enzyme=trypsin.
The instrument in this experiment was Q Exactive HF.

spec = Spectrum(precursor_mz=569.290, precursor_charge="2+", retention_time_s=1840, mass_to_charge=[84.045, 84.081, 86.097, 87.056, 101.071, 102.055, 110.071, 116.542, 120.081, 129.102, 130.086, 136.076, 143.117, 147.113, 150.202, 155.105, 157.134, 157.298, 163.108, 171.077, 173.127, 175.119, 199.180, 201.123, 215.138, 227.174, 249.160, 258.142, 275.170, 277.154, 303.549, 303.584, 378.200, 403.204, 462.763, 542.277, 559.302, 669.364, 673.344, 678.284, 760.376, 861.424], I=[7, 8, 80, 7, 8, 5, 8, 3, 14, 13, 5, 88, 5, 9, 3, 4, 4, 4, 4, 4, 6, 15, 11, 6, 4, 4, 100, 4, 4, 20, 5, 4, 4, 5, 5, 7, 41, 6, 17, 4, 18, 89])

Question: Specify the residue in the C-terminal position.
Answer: Arginine, i.e. R.

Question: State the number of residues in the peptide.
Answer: Length: 9 residues.

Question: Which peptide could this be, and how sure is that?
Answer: YITSNPC[+71.0371]IR
How sure: near certain, 99%
Other contenders: nothing close

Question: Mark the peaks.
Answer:
86.10 → imm. L/I
87.06 → imm. N
136.08 → imm. Y
175.12 → y1
215.14 → int(IT)
249.16 → a2
277.15 → b2
378.20 → b3
542.28 → y4-NH3
559.30 → y4
673.34 → y5
760.38 → y6
861.42 → y7